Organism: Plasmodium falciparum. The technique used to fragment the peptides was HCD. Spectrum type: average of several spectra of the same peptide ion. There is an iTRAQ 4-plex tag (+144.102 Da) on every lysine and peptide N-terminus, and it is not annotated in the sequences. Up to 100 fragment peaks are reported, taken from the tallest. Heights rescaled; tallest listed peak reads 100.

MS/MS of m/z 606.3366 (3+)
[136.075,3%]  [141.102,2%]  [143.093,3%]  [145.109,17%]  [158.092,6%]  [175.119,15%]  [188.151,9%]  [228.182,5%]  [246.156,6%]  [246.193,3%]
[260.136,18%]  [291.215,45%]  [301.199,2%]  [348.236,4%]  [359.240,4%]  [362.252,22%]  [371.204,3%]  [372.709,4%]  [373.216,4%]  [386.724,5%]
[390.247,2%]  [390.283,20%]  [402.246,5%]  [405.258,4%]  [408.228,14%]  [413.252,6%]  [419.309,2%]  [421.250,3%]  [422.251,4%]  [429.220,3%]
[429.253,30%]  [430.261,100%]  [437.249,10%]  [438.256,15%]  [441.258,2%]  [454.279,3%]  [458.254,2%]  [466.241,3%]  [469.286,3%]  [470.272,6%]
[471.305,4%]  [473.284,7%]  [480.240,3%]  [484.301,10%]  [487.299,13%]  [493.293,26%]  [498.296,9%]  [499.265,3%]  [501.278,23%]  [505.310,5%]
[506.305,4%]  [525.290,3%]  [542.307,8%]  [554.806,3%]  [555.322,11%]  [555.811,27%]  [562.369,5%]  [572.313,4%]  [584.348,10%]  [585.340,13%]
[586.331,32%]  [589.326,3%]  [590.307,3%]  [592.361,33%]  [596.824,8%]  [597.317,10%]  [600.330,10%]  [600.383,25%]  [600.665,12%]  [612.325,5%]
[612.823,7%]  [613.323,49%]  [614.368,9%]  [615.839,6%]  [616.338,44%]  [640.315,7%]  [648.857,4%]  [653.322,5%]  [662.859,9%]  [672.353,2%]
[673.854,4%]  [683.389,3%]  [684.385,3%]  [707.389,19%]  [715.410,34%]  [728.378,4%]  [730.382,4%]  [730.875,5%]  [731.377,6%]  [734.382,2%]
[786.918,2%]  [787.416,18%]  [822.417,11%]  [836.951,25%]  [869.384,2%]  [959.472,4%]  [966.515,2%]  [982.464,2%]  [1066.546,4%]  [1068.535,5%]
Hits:
* VINDKHDDVMAK | near certain, 99%
PTMs: only the fixed ones | Monoisotopic mass: 1815.9878 Da | Intensity explained: 41% | Cleavages seen: 11 of 11 | Residues the ladder does not order: none
Annotation:
  291.215 y1
  362.252 y2
  493.293 y3
  592.361 y4
  707.389 y5
  822.417 y6
  959.472 y7
  480.240 y7 2+
  616.338 y8 2+
  673.854 y9 2+
  730.875 y10 2+
  787.416 y11 2+
  471.305 b3
  586.331 b4
  498.296 b6 2+
  555.811 b7 2+
  613.323 b8 2+
  662.859 b9 2+
  728.378 b10 2+
  454.279 b3-NH3
  421.250 b5-NH3 2+
  600.330 prec-H2O 3+
  600.665 prec-NH3 3+
  525.290 int DKH
  640.315 int DKHD
  145.109 intact tag
  731.377 y10 2+ M+1